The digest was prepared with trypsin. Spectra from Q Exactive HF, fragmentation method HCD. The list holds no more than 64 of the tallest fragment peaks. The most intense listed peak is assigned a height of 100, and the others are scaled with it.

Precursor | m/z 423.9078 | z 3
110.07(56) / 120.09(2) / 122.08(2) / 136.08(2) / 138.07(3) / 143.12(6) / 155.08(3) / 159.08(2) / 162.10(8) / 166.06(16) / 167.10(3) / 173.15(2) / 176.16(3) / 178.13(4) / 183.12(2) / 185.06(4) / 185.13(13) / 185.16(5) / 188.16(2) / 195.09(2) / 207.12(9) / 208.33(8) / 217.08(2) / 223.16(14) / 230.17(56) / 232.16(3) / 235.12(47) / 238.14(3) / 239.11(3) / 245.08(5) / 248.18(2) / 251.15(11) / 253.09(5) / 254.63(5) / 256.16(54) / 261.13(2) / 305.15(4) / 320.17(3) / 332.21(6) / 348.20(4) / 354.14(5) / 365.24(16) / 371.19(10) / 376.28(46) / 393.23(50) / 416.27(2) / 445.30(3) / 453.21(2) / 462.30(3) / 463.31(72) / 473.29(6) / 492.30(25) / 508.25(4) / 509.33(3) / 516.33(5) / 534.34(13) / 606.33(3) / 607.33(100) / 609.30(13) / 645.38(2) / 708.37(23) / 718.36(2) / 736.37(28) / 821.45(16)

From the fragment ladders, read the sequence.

Given a precursor m/z of 423.9078 and a charge of 3+, the neutral mass equals 1268.702 Da.

y ladder from the C-terminus, baseline water + proton = 19.018:
y1 376.28: +357.26 = K(+229.16)
y2 463.31: +87.03 = S
y3 534.34: +71.03 = A
Intact peptide (MH+) less the final y ion: 735.37 = an unresolved gap

Starting from a proton (1.007), the b series reads from the N-terminus:
b1 393.23: +392.22 = Y with the terminal +229.16
b2 492.30: +99.07 = V
b3 607.33: +115.03 = D
b4 736.37: +129.04 = E
Subtracting water and the last b ion from MH+: 515.33 = an unresolved gap

Record: peptide [TMT6plex]-YVDEASK[TMT6plex], matched; mass 1268.702 Da, calculated.

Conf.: confident, 99%
Peak labels:
ion	m/z
imm(Y)	136.08
internal AS	159.08
internal DE-CO	217.08
tag ion	230.17
y2++	232.16
internal DE	245.08
a1	365.24
y1	376.28
b1	393.23
y2-H2O	445.30
y2	463.31
b2	492.30
y3-H2O	516.33
y3	534.34
b3	607.33
y4-H2O	645.38
b4-H2O	718.36
b4	736.37